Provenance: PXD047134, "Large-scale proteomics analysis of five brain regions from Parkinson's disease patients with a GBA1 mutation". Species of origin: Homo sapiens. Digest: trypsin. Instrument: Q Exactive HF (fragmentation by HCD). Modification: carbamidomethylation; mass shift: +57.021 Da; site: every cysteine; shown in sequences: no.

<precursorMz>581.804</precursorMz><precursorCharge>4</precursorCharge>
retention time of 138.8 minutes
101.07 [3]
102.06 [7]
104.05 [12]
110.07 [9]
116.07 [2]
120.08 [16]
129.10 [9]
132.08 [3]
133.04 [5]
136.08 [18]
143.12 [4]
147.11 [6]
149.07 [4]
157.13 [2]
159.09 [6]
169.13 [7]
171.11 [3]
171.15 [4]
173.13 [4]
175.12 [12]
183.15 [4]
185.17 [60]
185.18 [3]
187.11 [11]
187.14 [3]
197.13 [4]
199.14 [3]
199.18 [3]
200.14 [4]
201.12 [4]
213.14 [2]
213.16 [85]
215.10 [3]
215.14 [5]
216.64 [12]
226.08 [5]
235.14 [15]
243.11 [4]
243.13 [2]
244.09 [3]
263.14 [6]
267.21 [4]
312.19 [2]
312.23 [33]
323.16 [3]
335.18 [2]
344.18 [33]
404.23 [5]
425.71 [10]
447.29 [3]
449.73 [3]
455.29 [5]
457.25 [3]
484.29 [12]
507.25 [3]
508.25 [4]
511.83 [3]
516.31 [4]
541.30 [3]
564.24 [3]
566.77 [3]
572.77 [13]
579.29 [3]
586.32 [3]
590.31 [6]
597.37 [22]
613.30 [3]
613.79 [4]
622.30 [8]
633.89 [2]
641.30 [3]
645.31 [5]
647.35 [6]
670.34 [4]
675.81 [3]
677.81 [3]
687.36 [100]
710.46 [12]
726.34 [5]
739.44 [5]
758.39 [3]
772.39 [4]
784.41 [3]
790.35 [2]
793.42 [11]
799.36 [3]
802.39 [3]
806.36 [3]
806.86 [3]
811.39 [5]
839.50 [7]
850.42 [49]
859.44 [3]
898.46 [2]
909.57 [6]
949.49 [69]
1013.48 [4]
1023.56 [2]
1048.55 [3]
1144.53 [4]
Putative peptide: IRVDILENQVMDNHMELVR - 99%
Formula: C98H166N30O31S2 | Theoretical neutral mass: 2323.1777 Da | Source protein: Glutathione S-transferase Mu 5 (GSTM5, P46439) | Position in protein: 95-113 | Taxon: Homo sapiens | Precursor neutral mass: 2323.187 Da | Stretches of unproven order: I1-D4, N8-Q9, E16-V18
Fragment ions: 101.07 (imm Q), 102.06 (imm E), 104.05 (imm M), 110.07 (imm H), 175.12 (y1), 449.73 (y7^2), 484.29 (b4), 507.25 (y8^2), 516.31 (y4), 541.30 (b9^2), 572.77 (y9^2), 597.37 (b5), 613.30 (y10-H2O^2), 613.79 (y10-NH3^2), 622.30 (y10^2), 647.35 (y5), 677.81 (y11-NH3^2), 710.46 (b6), 784.41 (y6), 799.36 (y13-NH3^2), 839.50 (b7), 898.46 (y7), 1013.48 (y8), 1144.53 (y9)